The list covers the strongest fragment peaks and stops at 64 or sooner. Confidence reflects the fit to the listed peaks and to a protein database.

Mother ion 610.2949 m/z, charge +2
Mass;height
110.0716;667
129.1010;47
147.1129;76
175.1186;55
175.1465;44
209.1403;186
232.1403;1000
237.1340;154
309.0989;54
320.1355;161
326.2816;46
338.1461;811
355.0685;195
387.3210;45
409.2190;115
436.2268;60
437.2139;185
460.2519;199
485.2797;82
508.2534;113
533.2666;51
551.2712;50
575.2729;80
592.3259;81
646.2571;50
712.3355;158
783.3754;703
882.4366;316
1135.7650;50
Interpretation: AEHVAHDLDGR (near certain, 99%)
Elemental formula: C50H78N18O18
Calculated monoisotopic mass: 1218.5741 Da
Precursor mass error: +0.9 ppm
Intensity explained: 84%
Bond coverage: 7 of 10
Precursor neutral mass: 1218.575 Da
Peak annotations: y2 232.14; b3 338.15; y7 783.38; imm(H) 110.07; y8 882.44; y4 460.25; int(HV-CO) 209.14; b4 437.21; b3-H2O 320.14; y6 712.34; int(HV) 237.13; a4 409.22; b5 508.25; y5 575.27; y1 175.12

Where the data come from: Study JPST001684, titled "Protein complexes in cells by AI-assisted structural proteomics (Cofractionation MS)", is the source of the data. The sample comes from Bacillus subtilis subsp. subtilis str. 168. The sample: strain: 168. Cleavage enzyme: trypsin. Acquisition was done on Q Exactive.